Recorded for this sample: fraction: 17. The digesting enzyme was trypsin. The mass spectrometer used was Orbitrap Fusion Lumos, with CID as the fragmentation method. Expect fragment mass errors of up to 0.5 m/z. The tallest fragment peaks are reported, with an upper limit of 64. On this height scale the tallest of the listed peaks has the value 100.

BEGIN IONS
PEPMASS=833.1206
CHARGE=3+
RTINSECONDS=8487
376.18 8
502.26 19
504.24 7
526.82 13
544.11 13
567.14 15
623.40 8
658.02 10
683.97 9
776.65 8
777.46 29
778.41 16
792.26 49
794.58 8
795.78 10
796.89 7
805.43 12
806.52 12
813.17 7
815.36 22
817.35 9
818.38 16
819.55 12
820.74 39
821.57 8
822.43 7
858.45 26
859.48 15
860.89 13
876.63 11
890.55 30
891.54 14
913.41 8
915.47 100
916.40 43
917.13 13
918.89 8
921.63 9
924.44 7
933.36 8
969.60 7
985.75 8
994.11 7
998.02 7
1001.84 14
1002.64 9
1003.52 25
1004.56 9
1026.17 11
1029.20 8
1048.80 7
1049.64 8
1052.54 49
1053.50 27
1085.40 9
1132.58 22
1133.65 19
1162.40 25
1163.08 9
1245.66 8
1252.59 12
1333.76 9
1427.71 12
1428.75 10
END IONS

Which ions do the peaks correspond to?
ion	m/z
y4	504.24
y7	858.45
y8	915.47
y9	1052.54
y9^2+	526.82
y11	1252.59
y15^2+	860.89
y16^2+	918.89
y19^2+	1085.40
b5	777.46
b6	890.55
b7	1003.52
b8	1132.58
b9	1245.66
b12^2+	792.26
b13^2+	820.74
b15^2+	933.36
b16^2+	998.02
b19^2+	1162.40
b10-H2O^2+	658.02
b5 isotope	778.41
y7 isotope	859.48
b6 isotope	891.54
y8 isotope	916.40
b7 isotope	1004.56
y9 isotope	1053.50
b8 isotope	1133.65

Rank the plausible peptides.
[+229.1629]-VLGYDLLELSLHGPQETLDR
Confidence: 0.99